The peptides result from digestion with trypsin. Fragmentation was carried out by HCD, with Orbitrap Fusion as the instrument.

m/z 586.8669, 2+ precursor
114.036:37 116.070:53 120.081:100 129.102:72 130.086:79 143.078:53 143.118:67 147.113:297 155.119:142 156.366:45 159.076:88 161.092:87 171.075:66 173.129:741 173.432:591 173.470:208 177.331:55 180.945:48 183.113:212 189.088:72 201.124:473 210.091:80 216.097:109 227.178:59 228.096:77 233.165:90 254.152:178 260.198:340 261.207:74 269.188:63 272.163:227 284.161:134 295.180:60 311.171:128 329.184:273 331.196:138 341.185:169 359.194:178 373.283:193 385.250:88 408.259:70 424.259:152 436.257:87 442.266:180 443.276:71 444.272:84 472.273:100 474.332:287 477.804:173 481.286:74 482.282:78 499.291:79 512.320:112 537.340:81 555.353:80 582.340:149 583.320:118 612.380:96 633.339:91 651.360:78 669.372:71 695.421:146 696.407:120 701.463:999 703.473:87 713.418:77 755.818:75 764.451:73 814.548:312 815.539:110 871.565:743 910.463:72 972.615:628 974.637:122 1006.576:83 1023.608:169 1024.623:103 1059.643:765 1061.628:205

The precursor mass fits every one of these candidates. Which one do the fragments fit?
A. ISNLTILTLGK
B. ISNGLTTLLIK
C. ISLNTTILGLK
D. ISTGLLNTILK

ISTGLLNTILK, choice D. Ion matches (b and y): 4 for A, 6 for B, 5 for C and 12 for D.

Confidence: firm
Peak assignments: 129.102 [y1-H2O] | 130.086 [y1-NH3] | 147.113 [y1] | 159.076 [int(TG)] | 161.092 [int(ST-CO)] | 173.129 [a2] | 183.113 [b2-H2O] | 189.088 [int(ST)] | 201.124 [b2] | 216.097 [int(NT)] | 227.178 [int(LL)] | 254.152 [int(TGL-H2O)] | 260.198 [y2] | 272.163 [int(TGL)] | 284.161 [b3-H2O] | 311.171 [int(LNT-H2O)] | 329.184 [int(LNT)] | 341.185 [b4-H2O] | 359.194 [b4] | 373.283 [y3] | 442.266 [int(LLNT)] | 472.273 [b5] | 474.332 [y4] | 477.804 [y9-H2O^2+] | 701.463 [y6] | 814.548 [y7] | 871.565 [y8] | 972.615 [y9] | 1059.643 [y10]